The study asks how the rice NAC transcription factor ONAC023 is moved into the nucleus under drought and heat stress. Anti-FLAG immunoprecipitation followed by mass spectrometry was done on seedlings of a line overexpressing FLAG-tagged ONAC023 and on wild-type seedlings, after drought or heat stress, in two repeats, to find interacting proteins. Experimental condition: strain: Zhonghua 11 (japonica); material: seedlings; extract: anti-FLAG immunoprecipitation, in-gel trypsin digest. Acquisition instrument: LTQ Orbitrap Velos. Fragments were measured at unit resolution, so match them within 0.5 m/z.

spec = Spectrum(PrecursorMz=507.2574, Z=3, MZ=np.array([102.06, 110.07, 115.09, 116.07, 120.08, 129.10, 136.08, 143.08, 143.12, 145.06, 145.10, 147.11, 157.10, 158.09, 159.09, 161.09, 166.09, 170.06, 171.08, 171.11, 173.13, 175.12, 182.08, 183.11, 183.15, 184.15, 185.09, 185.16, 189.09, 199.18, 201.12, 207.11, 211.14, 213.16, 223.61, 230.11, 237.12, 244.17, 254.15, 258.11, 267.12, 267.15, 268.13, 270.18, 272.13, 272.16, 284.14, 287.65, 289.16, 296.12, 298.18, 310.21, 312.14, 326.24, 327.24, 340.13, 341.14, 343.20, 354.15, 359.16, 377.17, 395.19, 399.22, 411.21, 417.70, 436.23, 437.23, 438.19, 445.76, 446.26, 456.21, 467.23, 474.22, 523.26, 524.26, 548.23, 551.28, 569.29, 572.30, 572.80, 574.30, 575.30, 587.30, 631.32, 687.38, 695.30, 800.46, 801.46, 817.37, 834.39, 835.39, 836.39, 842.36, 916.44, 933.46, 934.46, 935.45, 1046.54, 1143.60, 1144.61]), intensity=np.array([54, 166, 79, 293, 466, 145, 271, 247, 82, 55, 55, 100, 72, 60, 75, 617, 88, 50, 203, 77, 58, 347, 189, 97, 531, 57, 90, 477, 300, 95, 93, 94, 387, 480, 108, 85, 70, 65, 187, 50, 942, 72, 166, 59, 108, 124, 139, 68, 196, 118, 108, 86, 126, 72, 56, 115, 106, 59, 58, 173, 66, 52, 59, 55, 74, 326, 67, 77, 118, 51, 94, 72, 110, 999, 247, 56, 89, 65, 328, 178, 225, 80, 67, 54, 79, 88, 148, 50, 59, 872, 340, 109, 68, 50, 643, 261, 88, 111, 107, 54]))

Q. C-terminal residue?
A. Arginine [R].

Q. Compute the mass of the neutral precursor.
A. 1518.750 Da, obtained as 3 × (m/z − 1.00728).

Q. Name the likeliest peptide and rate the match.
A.
  DPY(+79.97)MVFLKTGLR (confident)

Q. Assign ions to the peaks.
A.
834.39 → y7
933.46 → y8
213.16 → b2
185.16 → a2
120.08 → F immonium
175.12 → y1
835.39 → y7 isotope
934.46 → y8 isotope
574.30 → y5
312.14 → y8^3+
223.61 → y4^2+
456.21 → b3
575.30 → y5 isotope
687.38 → y6
157.10 → y1-H2O
467.23 → y8^2+
287.65 → y5^2+
270.18 → y2-H2O
173.13 → y3^2+
446.26 → y4

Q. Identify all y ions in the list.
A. y1, y3, y4, y5, y6, y7 and y8.

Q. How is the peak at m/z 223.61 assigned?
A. For m/z 223.61, the assignment is y4^2+: the last 4 residues (TGLR), charge 2+.

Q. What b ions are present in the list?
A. b2 and b3.